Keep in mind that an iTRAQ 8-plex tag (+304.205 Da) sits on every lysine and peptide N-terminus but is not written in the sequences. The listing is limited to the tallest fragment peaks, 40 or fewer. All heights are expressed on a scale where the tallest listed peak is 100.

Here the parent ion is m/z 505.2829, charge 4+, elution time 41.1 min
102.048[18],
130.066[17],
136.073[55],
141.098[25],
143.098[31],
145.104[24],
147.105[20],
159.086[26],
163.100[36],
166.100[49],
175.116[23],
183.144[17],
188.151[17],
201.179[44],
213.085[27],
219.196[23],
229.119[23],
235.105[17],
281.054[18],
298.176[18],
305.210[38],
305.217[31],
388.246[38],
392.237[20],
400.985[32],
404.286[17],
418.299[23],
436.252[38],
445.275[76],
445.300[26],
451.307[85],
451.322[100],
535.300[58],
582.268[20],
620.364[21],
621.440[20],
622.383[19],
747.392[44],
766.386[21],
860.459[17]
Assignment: TEPDIFYILGNK
Probability correct: 0.90
Close rivals: -
Formula: C80[13C]14H148N20[15N]2O26; Mass error: -15.9 ppm; Bonds covered: 5 of 11; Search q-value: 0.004; Measured neutral mass: 2017.102 Da
Ions assigned:
102.048[18] n/a,
130.066[17] n/a,
136.073[55] immonium Y,
141.098[25] n/a,
143.098[31] n/a,
145.104[24] n/a,
147.105[20] n/a,
159.086[26] n/a,
163.100[36] n/a,
166.100[49] n/a,
175.116[23] n/a,
183.144[17] n/a,
188.151[17] n/a,
201.179[44] n/a,
213.085[27] n/a,
219.196[23] n/a,
229.119[23] n/a,
235.105[17] n/a,
281.054[18] n/a,
298.176[18] n/a,
305.210[38] n/a,
305.217[31] n/a,
388.246[38] n/a,
392.237[20] n/a,
400.985[32] n/a,
404.286[17] n/a,
418.299[23] n/a,
436.252[38] n/a,
445.275[76] n/a,
445.300[26] n/a,
451.307[85] n/a,
451.322[100] y1,
535.300[58] b2,
582.268[20] n/a,
620.364[21] n/a,
621.440[20] n/a,
622.383[19] y3,
747.392[44] b4,
766.386[21] n/a,
860.459[17] b5

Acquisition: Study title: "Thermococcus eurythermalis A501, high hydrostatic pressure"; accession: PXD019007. This one is from Thermococcus eurythermalis. Experimental condition: strain: A501; material: cells; medium: Thermococcales rich medium; genome: CP008887-CP008888. The protein sample was treated with trypsin for digestion. Instrument = TripleTOF 5600.